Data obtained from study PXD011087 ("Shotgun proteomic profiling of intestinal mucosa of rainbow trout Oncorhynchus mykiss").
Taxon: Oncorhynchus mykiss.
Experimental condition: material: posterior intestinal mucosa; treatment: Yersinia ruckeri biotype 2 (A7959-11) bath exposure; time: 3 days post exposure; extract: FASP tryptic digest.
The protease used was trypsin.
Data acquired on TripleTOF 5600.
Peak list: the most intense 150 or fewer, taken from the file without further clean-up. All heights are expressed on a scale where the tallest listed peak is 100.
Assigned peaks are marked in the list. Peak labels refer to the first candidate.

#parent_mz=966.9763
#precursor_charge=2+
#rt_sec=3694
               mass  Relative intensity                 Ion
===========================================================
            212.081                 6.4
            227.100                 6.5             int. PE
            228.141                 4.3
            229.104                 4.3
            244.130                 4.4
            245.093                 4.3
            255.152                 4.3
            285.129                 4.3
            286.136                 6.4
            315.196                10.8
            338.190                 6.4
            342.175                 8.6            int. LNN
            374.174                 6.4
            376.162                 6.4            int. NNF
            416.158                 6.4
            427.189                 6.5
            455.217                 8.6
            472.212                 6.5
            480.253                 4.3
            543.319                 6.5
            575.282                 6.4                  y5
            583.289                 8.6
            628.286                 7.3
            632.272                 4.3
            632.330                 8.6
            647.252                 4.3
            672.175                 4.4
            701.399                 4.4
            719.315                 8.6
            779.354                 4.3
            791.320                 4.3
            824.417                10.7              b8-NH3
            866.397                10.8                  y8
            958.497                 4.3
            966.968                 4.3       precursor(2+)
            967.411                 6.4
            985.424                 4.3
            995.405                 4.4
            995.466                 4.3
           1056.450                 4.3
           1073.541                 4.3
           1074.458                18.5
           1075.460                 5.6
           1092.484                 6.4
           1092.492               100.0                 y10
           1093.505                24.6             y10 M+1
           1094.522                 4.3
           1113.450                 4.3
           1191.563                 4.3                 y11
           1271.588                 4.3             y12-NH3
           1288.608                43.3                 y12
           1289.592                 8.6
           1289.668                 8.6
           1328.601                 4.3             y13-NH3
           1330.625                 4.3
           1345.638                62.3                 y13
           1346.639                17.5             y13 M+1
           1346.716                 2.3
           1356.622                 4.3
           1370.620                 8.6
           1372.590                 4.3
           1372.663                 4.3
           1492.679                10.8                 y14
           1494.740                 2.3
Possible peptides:
#1 VLNNFGPVPEFSGEAAER | very likely
Mods: none
Molecular formula: C86H129N23O28
Monoisotopic mass: 1931.9377 Da
Error: +0.2 ppm
Explained intensity: 54%
Bond coverage: 7 of 17
Observed mass: 1931.938 Da